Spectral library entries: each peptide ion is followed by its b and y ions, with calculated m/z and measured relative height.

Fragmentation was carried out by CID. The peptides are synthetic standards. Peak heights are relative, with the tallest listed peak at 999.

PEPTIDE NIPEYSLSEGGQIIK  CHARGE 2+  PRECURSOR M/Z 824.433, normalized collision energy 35
[
(710.87;999) "y13++"
(1420.73;100) "y13+"
(831.46;32) "y8+"
(615.38;30) "y6+"
(1031.57;26) "y10+"
(1501.75;23) "b14+"
(744.43;17) "y7+"
(1033.48;16) "b9+"
(1194.64;15) "y11+"
(1275.59;12) "b12+"
(944.54;11) "y9+"
(1388.67;11) "b13+"
(904.44;9) "b8+"
(617.29;9) "b5+"
(767.41;8) "y14++"
(558.36;8) "y5+"
(373.28;7) "y3+"
(704.33;6) "b6+"
(501.34;5) "y4+"
(1147.53;5) "b11+"
(817.41;4) "b7+"
(260.20;4) "y2+"
(597.82;4) "y11++"
(1090.51;4) "b10+"
(1323.68;3) "y12+"
(454.23;2) "b4+"
(325.19;1) "b3+"
(662.34;1) "y12++"
(416.23;1) "y8++"
]

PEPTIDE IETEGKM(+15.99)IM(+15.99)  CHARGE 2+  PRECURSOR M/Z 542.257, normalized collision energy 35
[
(841.38;999) "y7+"
(918.46;622) "b8+"
(243.13;507) "b2+"
(611.29;404) "y5+"
(421.19;397) "y7++"
(166.05;210) "y1+"
(740.33;158) "y6+"
(459.73;144) "b8++"
(473.22;137) "b4+"
(485.71;135) "y8++"
(344.18;100) "b3+"
(279.14;95) "y2+"
(658.34;77) "b6+"
(805.38;74) "b7+"
(554.27;58) "y4+"
(426.17;49) "y3+"
(403.19;35) "b7++"
(530.25;32) "b5+"
(970.42;29) "y8+"
(370.67;9) "y6++"
(306.15;4) "y5++"
]

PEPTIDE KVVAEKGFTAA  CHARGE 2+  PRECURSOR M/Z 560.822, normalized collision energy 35
[
(893.47;999) "y9+"
(516.30;548) "b10++"
(794.40;435) "y8+"
(992.54;378) "y10+"
(527.32;322) "b5+"
(594.32;181) "y6+"
(398.28;168) "b4+"
(723.37;135) "y7+"
(327.24;132) "b3+"
(228.17;129) "b2+"
(480.78;93) "b9++"
(859.50;73) "b8+"
(655.41;41) "b6+"
(960.55;40) "b9+"
(262.14;40) "y3+"
(430.26;32) "b8++"
(409.21;25) "y4+"
(447.24;23) "y9++"
(712.44;16) "b7+"
(161.09;15) "y2+"
(362.19;15) "y7++"
]

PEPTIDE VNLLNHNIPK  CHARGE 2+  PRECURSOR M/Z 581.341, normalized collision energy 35
[
(918.52;999) "b8+"
(722.39;448) "y6+"
(474.78;412) "y8++"
(244.17;410) "y2+"
(835.48;352) "y7+"
(531.81;327) "y9++"
(327.20;202) "b3+"
(214.12;172) "b2+"
(948.56;162) "y8+"
(608.35;137) "y5+"
(805.43;124) "b7+"
(471.29;100) "y4+"
(691.39;94) "b6+"
(554.33;79) "b5+"
(357.25;46) "y3+"
(440.29;29) "b4+"
(508.29;26) "b9++"
(418.24;22) "y7++"
(459.76;20) "b8++"
(1015.57;19) "b9+"
(361.70;15) "y6++"
(1062.61;9) "y9+"
(403.22;6) "b7++"
(304.68;3) "y5++"
(346.20;2) "b6++"
]

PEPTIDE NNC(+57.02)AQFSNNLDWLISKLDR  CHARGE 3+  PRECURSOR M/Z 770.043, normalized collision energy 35
[
(960.50;999) "y16++"
(860.95;844) "y14++"
(1040.52;644) "y17++"
(924.98;601) "y15++"
(787.42;507) "y13++"
(743.90;188) "y12++"
(735.29;142) "b6+"
(731.44;97) "y6+"
(389.12;79) "b3+"
(588.22;50) "b5+"
(686.88;45) "y11++"
(1030.60;44) "y8+"
(618.36;41) "y5+"
(515.81;38) "y8++"
(460.16;33) "b4+"
(1050.41;30) "b9+"
(573.32;25) "y9++"
(1067.50;22) "b18++"
(229.09;19) "b2+"
(844.53;18) "y7+"
(822.32;17) "b7+"
(1278.52;12) "b11+"
(936.36;12) "b8+"
(422.77;11) "y7++"
(1145.63;11) "y9+"
(403.23;10) "y3+"
(531.32;9) "y4+"
(1097.54;8) "y18++"
(366.22;7) "y6++"
(953.45;6) "b16++"
(1163.49;5) "b10+"
(309.68;3) "y5++"
(266.17;3) "y4++"
(290.15;2) "y2+"
(1690.76;1) "b14+"
(1905.89;1) "b16+"
(1577.68;1) "b13+"
(1372.76;1) "y11+"
]

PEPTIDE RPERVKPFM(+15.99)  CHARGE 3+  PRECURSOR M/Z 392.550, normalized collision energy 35
[
(505.80;999) "b8++"
(313.12;258) "y2+"
(383.20;182) "b3+"
(383.74;182) "b6++"
(166.05;158) "y1+"
(510.27;63) "y8++"
(270.16;56) "b4++"
(410.17;45) "y3+"
(254.16;28) "b2+"
(432.26;18) "b7++"
(637.34;16) "y5+"
(319.17;8) "y5++"
(319.69;8) "b5++"
(638.37;8) "b5+"
(538.27;7) "y4+"
(397.22;6) "y6++"
(539.30;5) "b4+"
(461.74;4) "y7++"
(766.47;1) "b6+"
(863.52;1) "b7+"
(1019.53;1) "y8+"
]

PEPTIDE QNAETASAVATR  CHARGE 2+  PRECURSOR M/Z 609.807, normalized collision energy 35
[
(776.43;999) "y8+"
(347.20;795) "y3+"
(675.38;760) "y7+"
(604.34;757) "y6+"
(446.27;454) "y4+"
(517.31;404) "y5+"
(905.47;389) "y9+"
(976.51;384) "y10+"
(276.17;167) "y2+"
(872.41;100) "b9+"
(443.19;99) "b4+"
(243.11;94) "b2+"
(314.15;83) "b3+"
(545.78;72) "y11++"
(544.24;53) "b5+"
(943.45;39) "b10+"
(702.31;36) "b7+"
(773.34;34) "b8+"
(488.76;26) "y10++"
(1090.55;25) "y11+"
(175.12;22) "y1+"
(453.24;20) "y9++"
(1044.50;19) "b11+"
(388.72;5) "y8++"
(615.27;4) "b6+"
(338.19;1) "y7++"
]